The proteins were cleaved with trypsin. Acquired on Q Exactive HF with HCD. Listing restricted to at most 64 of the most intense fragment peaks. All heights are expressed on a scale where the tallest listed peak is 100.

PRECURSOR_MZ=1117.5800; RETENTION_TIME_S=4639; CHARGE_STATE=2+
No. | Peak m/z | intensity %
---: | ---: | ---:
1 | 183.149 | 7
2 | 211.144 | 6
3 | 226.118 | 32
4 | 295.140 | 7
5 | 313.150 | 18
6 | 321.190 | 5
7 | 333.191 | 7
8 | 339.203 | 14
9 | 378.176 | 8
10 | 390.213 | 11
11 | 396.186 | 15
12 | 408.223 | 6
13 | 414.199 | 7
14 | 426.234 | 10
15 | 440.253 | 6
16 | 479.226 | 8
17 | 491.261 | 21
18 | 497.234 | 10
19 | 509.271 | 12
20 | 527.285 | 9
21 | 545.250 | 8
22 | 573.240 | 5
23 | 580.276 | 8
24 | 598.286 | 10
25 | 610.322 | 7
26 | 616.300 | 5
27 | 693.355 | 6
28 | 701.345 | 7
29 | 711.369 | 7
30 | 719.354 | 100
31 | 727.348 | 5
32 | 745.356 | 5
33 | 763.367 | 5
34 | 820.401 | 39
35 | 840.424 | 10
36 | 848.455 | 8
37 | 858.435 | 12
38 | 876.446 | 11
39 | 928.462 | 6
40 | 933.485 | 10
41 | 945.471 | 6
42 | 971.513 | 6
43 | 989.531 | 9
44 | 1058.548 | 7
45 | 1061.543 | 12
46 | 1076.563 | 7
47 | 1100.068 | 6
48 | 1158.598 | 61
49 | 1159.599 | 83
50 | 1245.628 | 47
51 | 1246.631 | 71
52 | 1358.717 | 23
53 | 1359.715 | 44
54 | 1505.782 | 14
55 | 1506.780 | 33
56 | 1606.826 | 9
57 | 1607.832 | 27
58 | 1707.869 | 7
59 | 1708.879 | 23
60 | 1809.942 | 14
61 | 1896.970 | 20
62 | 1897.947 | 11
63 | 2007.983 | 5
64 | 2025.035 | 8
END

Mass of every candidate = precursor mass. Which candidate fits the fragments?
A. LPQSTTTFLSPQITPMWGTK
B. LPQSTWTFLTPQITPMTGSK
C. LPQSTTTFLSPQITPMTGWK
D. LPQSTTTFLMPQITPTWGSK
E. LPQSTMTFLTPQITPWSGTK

Choice C, LPQSTTTFLSPQITPMTGWK. Matched b and y ions: 18 for A, 5 for B, 20 for C, 11 for D and 5 for E.

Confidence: 0.99
Explained peaks:
183.149,a2
211.144,b2
226.118,internal PQ
295.140,internal PQS-H2O
313.150,internal PQS
321.190,b3-H2O
333.191,y2
339.203,b3
390.213,y3
408.223,b4-H2O
414.199,internal PQST
426.234,b4
440.253,internal PQIT
491.261,y4
509.271,b5-H2O
527.285,b5
610.322,b6-H2O
701.345,y6-H2O
711.369,b7-H2O
719.354,y6
820.401,y7
848.455,a8
858.435,b8-H2O
876.446,b8
933.485,y8
971.513,b9-H2O
989.531,b9
1058.548,b10-H2O
1061.543,y9
1076.563,b10
1158.598,y10
1159.599,y10 13C
1245.628,y11
1246.631,y11 13C
1358.717,y12
1505.782,y13
1606.826,y14
1707.869,y15